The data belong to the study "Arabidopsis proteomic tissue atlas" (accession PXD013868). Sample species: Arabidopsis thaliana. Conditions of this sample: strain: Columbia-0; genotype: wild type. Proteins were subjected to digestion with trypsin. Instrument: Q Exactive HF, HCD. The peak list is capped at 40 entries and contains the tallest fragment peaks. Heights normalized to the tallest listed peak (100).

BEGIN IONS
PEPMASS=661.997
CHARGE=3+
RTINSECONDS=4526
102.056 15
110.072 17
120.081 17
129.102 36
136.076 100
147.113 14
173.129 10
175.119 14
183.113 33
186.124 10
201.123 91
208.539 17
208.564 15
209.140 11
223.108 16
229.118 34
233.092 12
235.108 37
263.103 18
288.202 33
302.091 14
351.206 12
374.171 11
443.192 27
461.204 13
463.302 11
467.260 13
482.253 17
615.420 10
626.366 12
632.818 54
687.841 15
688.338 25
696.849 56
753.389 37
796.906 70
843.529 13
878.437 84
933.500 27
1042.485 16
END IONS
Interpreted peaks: 175.119 -> y1; 288.202 -> y2; 351.206 -> y5 2+; 482.253 -> y7 2+; 632.818 -> y10 2+; 696.849 -> y11 2+; 753.389 -> y12 2+; 796.906 -> y13 2+; 878.437 -> y14 2+; 229.118 -> b2; 687.841 -> y11-H2O 2+; 688.338 -> y11-NH3 2+; 374.171 -> b3-H2O; 461.204 -> b4-H2O; 102.056 -> a1; 201.123 -> a2; 235.108 -> internal-DF-CO; 263.103 -> internal-DF; 120.081 -> imm F; 136.076 -> imm Y
Best match: EVYSLQSVDFDRQELR, almost certain, 99%
Monoisotopic mass: 1982.9698 Da
Share of listed intensity explained: 69%
Observed mass: 1982.969 Da
Likely interfering peptide: HVILYEDGDVEVLNLKK (3+, m/z 662.03): 147.113 -> y1; 463.302 -> b4; 615.420 -> y5; 626.366 -> b5; 843.529 -> y7; 1042.485 -> b9